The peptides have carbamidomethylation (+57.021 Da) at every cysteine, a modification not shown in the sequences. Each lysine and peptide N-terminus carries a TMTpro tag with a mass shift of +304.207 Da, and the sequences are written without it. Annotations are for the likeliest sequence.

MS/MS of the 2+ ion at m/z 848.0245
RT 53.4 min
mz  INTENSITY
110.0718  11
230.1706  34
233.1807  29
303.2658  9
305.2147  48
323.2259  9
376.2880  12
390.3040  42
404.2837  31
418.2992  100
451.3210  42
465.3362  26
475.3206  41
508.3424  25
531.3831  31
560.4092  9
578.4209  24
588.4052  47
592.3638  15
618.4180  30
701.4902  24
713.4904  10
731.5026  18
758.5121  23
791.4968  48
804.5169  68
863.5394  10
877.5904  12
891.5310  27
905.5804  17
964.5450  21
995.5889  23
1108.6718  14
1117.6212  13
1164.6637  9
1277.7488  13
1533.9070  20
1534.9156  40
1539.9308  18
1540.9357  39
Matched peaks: none made
Best hit: no peptide assigned
Measured neutral mass: 1694.034 Da

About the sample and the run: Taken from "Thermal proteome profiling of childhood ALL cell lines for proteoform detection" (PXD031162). The material is from Homo sapiens. Recorded for this sample: material: cells; health: childhood B cell precursor acute lymphoblastic leukemia; extract: soluble protein after heat treatment; fraction: 56. The peptides result from digestion with trypsin. Recorded with HCD fragmentation (instrument: Q Exactive HF).